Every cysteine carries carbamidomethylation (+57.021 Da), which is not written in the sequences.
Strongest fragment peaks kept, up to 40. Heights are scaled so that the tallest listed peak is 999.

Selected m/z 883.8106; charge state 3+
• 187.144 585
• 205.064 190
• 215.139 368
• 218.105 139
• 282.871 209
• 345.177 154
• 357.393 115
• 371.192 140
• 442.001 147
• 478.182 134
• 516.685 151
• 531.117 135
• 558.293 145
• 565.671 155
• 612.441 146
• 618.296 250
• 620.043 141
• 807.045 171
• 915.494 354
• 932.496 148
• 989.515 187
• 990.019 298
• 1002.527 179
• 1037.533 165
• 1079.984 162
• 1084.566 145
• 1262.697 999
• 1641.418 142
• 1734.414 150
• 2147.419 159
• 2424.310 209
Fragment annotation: 187.144 (a2); 215.139 (b2); 345.177 (internal SSLG); 371.192 (b4-H2O); 618.296 (y7); 915.494 (y10); 932.496 (y19++); 989.515 (y20++); 990.019 (y20++ M+1); 1262.697 (y13)
Suggested sequence: TLSSLGINCTAGLVPHIALLGSGGGQR (tentative, 60%)
Precursor neutral mass: 2648.410 Da

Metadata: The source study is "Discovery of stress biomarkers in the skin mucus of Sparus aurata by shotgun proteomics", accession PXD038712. The sample was taken from Sparus aurata. Sample conditions: material: skin mucus; treatment: hypoxia. For digestion, trypsin was used. Tandem mass spectra were obtained on Q Exactive.